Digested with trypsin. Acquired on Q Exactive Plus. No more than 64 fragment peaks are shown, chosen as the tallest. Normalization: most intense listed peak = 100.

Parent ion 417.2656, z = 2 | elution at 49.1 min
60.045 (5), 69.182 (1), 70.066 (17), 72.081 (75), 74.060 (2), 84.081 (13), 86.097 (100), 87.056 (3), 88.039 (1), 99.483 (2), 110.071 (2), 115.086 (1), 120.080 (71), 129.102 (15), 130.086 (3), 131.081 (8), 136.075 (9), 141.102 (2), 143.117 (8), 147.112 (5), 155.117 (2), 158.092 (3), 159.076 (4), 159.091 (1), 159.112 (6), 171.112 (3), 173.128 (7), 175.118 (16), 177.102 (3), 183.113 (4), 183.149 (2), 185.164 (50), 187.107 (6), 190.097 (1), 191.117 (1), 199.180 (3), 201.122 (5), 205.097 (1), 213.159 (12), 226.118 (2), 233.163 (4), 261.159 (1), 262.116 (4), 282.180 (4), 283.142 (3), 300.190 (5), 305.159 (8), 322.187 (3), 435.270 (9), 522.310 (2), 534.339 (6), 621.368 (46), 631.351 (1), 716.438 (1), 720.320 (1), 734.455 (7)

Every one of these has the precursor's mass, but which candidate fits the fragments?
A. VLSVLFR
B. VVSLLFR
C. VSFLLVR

A
The b and y ions that match come to 8 for A, 4 for B and 3 for C.

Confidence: 0.99
Labelled peaks: 60.045 is imm S | 72.081 is imm V | 86.097 is imm L/I | 120.080 is imm F | 158.092 is y1-NH3 | 159.112 is int. SV-CO | 173.128 is int. LS-CO | 175.118 is y1 | 183.113 is int. LS-H2O | 185.164 is a2 | 187.107 is int. SV | 201.122 is int. LS | 213.159 is b2 | 233.163 is int. LF-CO | 261.159 is int. LF | 282.180 is b3-H2O | 300.190 is b3 | 305.159 is y2-NH3 | 322.187 is y2 | 435.270 is y3 | 534.339 is y4 | 621.368 is y5 | 716.438 is y6-H2O | 734.455 is y6